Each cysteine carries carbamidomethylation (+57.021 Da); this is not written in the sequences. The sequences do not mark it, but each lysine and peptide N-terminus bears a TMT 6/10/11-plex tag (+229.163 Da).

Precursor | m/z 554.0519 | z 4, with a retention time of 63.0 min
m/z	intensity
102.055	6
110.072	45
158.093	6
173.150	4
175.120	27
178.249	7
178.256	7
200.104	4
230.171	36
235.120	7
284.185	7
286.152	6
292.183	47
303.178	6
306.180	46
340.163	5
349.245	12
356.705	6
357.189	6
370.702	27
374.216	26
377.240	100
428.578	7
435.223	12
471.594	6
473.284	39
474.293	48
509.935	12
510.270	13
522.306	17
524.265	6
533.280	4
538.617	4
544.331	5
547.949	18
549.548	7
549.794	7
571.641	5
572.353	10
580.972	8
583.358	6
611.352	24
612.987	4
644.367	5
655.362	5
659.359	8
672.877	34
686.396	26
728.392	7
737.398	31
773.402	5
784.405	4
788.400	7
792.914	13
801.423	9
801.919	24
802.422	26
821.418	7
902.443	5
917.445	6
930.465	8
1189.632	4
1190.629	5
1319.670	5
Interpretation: FPHEEGKEDNVVAQR, near certain
Precursor mass error: +6.4 ppm
Bond coverage: 14 of 14
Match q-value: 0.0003
Fragment assignments:
102.055	6	immonium E
110.072	45	immonium H
158.093	6	y1-NH3+
173.150	4	none
175.120	27	y1+
178.249	7	none
178.256	7	none
200.104	4	int. AQ
230.171	36	cleaved tag
235.120	7	int. PH
284.185	7	none
286.152	6	y2-NH3+
292.183	47	none
303.178	6	y2+
306.180	46	b3++
340.163	5	none
349.245	12	a1+
356.705	6	none
357.189	6	y3-NH3+
370.702	27	b4++
374.216	26	y3+
377.240	100	b1+
428.578	7	b7+++
435.223	12	b5++
471.594	6	b8+++
473.284	39	y4+
474.293	48	b2+
509.935	12	b9+++
510.270	13	b9+++ isotope
522.306	17	none
524.265	6	none
533.280	4	none
538.617	4	none
544.331	5	int. EGK
547.949	18	b10+++
549.548	7	precursor-H2O++++
549.794	7	precursor-NH3++++
571.641	5	none
572.353	10	y5+
580.972	8	b11+++
583.358	6	a3+
611.352	24	b3+
612.987	4	y14+++
644.367	5	y9++
655.362	5	none
659.359	8	int. GKED
672.877	34	y10++
686.396	26	y6+
728.392	7	y11-H2O++
737.398	31	y11++
773.402	5	none
784.405	4	none
788.400	7	none
792.914	13	y12-H2O++
801.423	9	y7+
801.919	24	y12++
802.422	26	y12++ isotope
821.418	7	b10++
902.443	5	none
917.445	6	none
930.465	8	y8+
1189.632	4	none
1190.629	5	none
1319.670	5	none

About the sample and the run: Material from Desulfitobacterium hafniense DCB-2 was analysed. Experimental condition: strain: DCB-2; material: cells; extract: OFF-Gel peptide fraction; fraction: 03. The digesting enzyme was trypsin. The instrument was Orbitrap Fusion Lumos, and the fragmentation method was HCD.